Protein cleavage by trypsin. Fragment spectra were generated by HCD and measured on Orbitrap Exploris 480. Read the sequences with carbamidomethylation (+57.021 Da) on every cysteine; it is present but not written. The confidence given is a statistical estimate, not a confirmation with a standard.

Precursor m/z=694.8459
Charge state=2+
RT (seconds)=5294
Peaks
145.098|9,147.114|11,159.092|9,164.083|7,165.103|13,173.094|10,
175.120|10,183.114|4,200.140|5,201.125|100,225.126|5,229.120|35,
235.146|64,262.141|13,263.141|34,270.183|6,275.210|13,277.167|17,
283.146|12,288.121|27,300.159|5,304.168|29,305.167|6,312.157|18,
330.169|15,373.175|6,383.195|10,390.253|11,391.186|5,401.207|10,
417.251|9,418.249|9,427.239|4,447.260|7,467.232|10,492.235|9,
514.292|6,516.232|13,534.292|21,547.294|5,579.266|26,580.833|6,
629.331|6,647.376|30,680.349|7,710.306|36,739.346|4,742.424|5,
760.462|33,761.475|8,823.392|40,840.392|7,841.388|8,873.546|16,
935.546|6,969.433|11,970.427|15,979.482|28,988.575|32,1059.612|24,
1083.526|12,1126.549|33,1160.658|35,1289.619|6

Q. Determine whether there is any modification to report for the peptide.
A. Yes, specifically formylation on K4.

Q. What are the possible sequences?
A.
  VYFK[+27.9949]IMSTEDK	probable

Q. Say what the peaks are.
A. 147.114 y1, 235.146 a2, 262.141 y2, 263.141 b2, 373.175 y3-H2O, 391.186 y3, 417.251 FK[+27.9949]I internal, 467.232 YFK[+27.9949] internal, 492.235 y4, 579.266 y5, 710.306 y6, 823.392 y7, 979.482 y8, 1126.549 y9, 1289.619 y10

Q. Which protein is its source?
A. Low molecular mass lipoprotein PBMHP-6 (P09334), residues 157 to 167; number of other genes with the same peptide: 2.

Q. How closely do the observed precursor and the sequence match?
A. From the calculated m/z, 694.8420, an error of +5.7 ppm follows.

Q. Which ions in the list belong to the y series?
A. y1, y2, y3, y4, y5, y6, y7, y8, y9 and y10.